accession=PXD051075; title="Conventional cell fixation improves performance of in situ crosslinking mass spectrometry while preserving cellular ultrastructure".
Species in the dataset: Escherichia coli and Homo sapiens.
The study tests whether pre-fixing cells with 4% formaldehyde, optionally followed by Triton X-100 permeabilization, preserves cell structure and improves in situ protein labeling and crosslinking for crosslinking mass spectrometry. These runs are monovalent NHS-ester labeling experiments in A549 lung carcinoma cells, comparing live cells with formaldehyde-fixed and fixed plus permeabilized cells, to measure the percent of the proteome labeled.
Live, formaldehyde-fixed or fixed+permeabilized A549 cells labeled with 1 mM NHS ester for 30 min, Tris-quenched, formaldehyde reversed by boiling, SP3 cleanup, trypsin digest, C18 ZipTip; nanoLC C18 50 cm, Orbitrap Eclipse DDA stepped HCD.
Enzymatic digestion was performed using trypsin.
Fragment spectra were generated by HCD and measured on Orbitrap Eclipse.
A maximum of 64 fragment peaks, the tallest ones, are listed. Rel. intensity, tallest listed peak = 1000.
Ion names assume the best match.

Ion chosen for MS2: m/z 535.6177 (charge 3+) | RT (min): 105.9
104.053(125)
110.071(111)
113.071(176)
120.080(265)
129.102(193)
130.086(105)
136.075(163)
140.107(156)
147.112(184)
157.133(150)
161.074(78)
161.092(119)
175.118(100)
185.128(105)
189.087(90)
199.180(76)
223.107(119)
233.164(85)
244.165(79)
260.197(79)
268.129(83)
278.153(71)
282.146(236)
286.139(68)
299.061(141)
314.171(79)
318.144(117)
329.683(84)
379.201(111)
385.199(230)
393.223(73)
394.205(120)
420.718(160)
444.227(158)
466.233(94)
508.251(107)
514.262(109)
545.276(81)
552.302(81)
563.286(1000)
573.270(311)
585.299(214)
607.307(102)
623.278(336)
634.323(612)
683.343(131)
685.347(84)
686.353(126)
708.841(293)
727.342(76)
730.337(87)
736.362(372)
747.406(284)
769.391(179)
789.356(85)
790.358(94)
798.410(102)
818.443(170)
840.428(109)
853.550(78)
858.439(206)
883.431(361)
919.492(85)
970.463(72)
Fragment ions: 147.112 (y1 +K), 278.153 (y2 +M), 379.201 (y3 +T), 466.233 (y4 +S), 563.286 (y5 +P), 282.146 (y5^2), 634.323 (y6 +A), 747.406 (y7 +L), 818.443 (y8 +A), 919.492 (y9 +T), 444.227 (b3 +MQK(prop)), 573.270 (b4 +E), 686.353 (b5 +I), 394.205 (b6^2 +T), 858.439 (b7 +A), 129.102 (y1-18), 130.086 (y1-17), 545.276 (y5-18), 769.391 (b6-18), 385.199 (b6-18^2), 840.428 (b7-18), 420.718 (b7-18^2), 157.133 (internal AL-28), 161.092 (internal ST-28), 185.128 (internal AL), 189.087 (internal ST), 268.129 (internal PST-18), 286.139 (internal PST), 314.171 (internal K(prop)E), 104.053 (imm M)
Top candidate: MQK(prop)EITALAPSTMK (moderate)
Neutral mass: 1603.831 Da